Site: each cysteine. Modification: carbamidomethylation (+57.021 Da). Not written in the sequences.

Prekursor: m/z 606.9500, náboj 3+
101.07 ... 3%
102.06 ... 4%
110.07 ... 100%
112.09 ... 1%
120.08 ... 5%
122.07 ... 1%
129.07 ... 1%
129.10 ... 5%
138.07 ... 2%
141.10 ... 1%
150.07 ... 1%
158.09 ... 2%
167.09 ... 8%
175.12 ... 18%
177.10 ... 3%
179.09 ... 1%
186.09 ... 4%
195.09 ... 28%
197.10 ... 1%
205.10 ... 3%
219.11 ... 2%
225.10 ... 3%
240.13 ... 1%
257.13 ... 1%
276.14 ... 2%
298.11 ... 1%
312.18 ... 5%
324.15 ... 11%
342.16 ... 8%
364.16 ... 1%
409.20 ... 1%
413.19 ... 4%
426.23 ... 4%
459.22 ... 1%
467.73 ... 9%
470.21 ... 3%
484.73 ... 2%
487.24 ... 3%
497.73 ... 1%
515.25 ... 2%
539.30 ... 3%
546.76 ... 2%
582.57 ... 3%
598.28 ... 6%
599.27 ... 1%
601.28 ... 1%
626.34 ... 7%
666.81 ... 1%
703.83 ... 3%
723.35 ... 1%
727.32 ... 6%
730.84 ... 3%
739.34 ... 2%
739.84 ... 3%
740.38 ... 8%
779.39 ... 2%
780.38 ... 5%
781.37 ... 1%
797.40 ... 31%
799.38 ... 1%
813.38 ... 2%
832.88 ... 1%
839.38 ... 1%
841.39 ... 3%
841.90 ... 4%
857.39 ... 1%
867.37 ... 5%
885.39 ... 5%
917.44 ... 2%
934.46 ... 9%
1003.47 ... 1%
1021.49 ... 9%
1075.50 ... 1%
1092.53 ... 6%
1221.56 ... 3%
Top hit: HGFAGQEASHGNSLNHR (0.99)
Molecular formula: C75H111N29O25
Calculated mass: 1817.8306 Da
Protein match: Large ribosomal subunit protein uL3m (mrpl9, Q1K8T6)
Location: 232-248
Taxon: Neurospora crassa
Neutral mass: 1817.828 Da
Stretches of unproven order: none
Identified fragments:
101.07  imm. Q
102.06  imm. E
110.07  imm. H
112.09  imm. R-NH3
120.08  imm. F
129.07  internal AG
158.09  y1-NH3
167.09  a2
175.12  y1
186.09  internal GQ
195.09  b2
197.10  internal SH-CO
205.10  y3-NH3++
219.11  internal FA
225.10  internal SH
257.13  internal AGQ
276.14  internal GFA
312.18  y2
324.15  b3-H2O
342.16  b3
364.16  b7++
409.20  y3-NH3
413.19  b4
426.23  y3
459.22  y8-NH3++
467.73  y8++
470.21  b5
539.30  y4
546.76  y10++
598.28  b6
601.28  parent-NH3+++
626.34  y5
666.81  y12-NH3++
703.83  y13++
723.35  y6-NH3
727.32  b7
730.84  y14-NH3++
739.34  y14++
739.84  y14++ 13C
740.38  y6
779.39  y7-H2O
780.38  y7-NH3
797.40  y7
832.88  y16-NH3++
841.39  y16++
841.90  y16++ 13C
857.39  a9
867.37  b9-H2O
885.39  b9
917.44  y8-NH3
934.46  y8
1003.47  y9-H2O
1021.49  y9
1075.50  y10-NH3
1092.53  y10

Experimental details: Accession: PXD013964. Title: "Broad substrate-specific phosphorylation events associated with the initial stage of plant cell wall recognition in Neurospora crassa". Species sampled: Neurospora crassa. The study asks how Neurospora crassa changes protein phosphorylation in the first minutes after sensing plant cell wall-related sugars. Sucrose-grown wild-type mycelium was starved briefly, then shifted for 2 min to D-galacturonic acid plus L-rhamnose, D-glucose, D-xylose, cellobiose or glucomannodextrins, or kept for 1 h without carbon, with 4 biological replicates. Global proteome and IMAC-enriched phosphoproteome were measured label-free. Sample details: strain: FGSC 2489; genotype: wild type; medium: Vogel's salts, pre-grown on 2% sucrose; treatment: D-xylose; dose: 2 mM; time: 2 minute. Proteins were cut into peptides with trypsin. Source instrument: Q Exactive.